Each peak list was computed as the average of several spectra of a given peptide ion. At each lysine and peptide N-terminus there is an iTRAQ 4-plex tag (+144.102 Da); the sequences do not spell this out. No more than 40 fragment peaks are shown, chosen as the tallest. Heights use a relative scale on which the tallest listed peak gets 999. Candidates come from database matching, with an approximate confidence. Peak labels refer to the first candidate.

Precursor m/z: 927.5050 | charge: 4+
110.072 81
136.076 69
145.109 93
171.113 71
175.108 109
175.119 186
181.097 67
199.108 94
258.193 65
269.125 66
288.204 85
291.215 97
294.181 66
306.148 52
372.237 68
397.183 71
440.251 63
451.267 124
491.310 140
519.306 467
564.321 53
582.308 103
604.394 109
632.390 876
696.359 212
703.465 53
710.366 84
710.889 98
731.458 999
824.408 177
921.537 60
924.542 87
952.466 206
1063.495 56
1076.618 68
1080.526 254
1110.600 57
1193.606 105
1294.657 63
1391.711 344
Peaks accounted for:
  175.119 y1
  288.204 y2
  451.267 y3
  582.308 y4
  710.366 y5
  824.408 y6
  952.466 y7
  1080.526 y8
  1193.606 y9
  1294.657 y10
  1391.711 y11
  696.359 y11(2+)
  258.193 b1
  372.237 b2
  519.306 b3
  632.390 b4
  731.458 b5
  1063.495 y8-17
  1110.600 b9-17
  491.310 a3
  604.394 a4
  703.465 a5
  171.113 int. PT-28
  181.097 int. PT-18
  199.108 int. PT
  269.125 int. PGN
  397.183 int. PGNQ
  440.251 int. PTLQ
  136.076 imm(Y)
  145.109 tag ion
Best match: INFLVPGNQGVVKGELNTFPTLQQNQMYIR
Confidence: 0.99
Not ruled out: n/a
Mods: only the fixed ones
Explained intensity: 88%
Residues the ladder does not order: P6-F19

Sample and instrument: The sample material stems from Plasmodium falciparum. Tandem mass spectra were obtained by HCD.